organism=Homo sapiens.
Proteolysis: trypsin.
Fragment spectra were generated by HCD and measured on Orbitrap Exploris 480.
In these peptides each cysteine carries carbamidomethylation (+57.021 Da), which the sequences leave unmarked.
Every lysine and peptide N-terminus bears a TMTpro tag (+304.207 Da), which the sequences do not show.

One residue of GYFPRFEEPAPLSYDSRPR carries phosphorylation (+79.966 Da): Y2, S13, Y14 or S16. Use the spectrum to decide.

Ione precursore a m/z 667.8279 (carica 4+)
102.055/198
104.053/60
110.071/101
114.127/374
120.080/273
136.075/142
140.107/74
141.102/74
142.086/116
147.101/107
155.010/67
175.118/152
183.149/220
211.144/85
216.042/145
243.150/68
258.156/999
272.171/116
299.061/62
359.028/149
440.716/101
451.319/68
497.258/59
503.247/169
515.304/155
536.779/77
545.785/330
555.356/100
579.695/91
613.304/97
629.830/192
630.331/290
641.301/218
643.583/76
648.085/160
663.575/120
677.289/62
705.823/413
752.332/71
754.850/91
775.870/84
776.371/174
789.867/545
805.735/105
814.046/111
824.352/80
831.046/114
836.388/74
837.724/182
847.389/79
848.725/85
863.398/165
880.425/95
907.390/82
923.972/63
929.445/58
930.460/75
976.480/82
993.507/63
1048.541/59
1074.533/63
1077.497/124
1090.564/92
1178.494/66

Take y9++ at 545.785, b8++ at 705.823 and b10++ at 789.867: this evidence fits Y2 and not S13. What is seen for y9++ at 545.785, b8++ at 705.823 and b10++ at 789.867 fits Y2 and does not fit Y14. The ion evidence from y4++ at 258.156, b8++ at 705.823 and b10++ at 789.867 matches a modified Y2 and not a modification on S16. Position of the modification: Y2. Written out: GY[Phospho]FPRFEEPAPLSYDSRPR.

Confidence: near certain, 99%
Ions assigned: 102.055 (imm. E), 120.080 (imm. F), 136.075 (imm. Y), 175.118 (y1), 183.149 (int. PL-CO), 211.144 (int. PL), 216.042 (imm. Y(ph)), 258.156 (y4++), 272.171 (y2), 440.716 (y7++), 497.258 (y8++), 503.247 (b5++), 515.304 (y4), 536.779 (y9-H2O++), 545.785 (y9++), 613.304 (y5-NH3), 629.830 (y11++), 630.331 (y5), 641.301 (b7++), 663.575 (precursor-NH3++++), 705.823 (b8++), 752.332 (b3), 776.371 (y6-NH3), 789.867 (b10++), 863.398 (y7-NH3), 880.425 (y7), 929.445 (b13-H2O++), 976.480 (y8-NH3), 993.507 (y8), 1077.497 (b15++), 1090.564 (y9)